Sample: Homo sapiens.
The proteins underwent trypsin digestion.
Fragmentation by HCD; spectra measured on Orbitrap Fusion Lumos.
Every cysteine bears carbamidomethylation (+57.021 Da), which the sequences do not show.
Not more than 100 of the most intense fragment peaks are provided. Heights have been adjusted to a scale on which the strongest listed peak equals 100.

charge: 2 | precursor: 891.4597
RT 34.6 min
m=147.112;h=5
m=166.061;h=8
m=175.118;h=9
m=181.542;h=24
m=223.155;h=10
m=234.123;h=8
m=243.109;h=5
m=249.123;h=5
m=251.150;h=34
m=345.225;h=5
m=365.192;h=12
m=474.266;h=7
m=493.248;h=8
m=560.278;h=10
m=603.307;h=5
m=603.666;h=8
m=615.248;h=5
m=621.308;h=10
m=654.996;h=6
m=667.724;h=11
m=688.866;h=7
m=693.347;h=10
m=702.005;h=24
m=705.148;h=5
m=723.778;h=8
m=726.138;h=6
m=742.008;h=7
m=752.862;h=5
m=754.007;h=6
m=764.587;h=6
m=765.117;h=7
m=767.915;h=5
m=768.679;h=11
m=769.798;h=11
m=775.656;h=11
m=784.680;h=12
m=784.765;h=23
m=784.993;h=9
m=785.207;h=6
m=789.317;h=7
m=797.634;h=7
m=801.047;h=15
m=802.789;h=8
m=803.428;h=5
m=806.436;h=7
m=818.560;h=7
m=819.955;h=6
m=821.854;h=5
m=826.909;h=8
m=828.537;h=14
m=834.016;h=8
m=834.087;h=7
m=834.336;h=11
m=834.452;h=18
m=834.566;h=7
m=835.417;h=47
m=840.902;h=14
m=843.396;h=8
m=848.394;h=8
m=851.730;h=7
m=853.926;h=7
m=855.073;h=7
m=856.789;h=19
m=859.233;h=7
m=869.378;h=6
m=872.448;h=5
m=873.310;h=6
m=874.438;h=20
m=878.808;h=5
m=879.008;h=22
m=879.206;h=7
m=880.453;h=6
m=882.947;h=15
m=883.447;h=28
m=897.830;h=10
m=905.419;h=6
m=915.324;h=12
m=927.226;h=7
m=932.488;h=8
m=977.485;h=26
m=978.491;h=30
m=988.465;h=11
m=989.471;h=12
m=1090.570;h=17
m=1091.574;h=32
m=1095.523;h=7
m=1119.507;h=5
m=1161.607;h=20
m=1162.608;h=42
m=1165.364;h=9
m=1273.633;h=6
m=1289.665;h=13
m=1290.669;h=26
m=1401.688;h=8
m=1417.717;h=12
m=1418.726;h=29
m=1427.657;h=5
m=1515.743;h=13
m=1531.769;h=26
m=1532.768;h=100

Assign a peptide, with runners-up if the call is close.
LHNQQALSSSIEEGLR
Conf.: 99%

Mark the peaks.
175.118	y1
223.155	a2
251.150	b2
345.225	y3
365.192	b3
474.266	y4
493.248	b4
603.307	y5
621.308	b5
803.428	y7
872.448	y8-H2O
882.947	p-NH3++
883.447	p-NH3++ iso1
977.485	y9
978.491	y9 iso1
1090.570	y10
1161.607	y11
1289.665	y12
1417.717	y13
1531.769	y14

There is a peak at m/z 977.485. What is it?
m/z 977.485, ion y9, the last 9 residues (SSSIEEGLR), charge 1+.

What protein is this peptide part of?
E3 ubiquitin-protein ligase RING1 (RING1, Q06587), residues 131 to 146.

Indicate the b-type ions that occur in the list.
b2, b3, b4 and b5.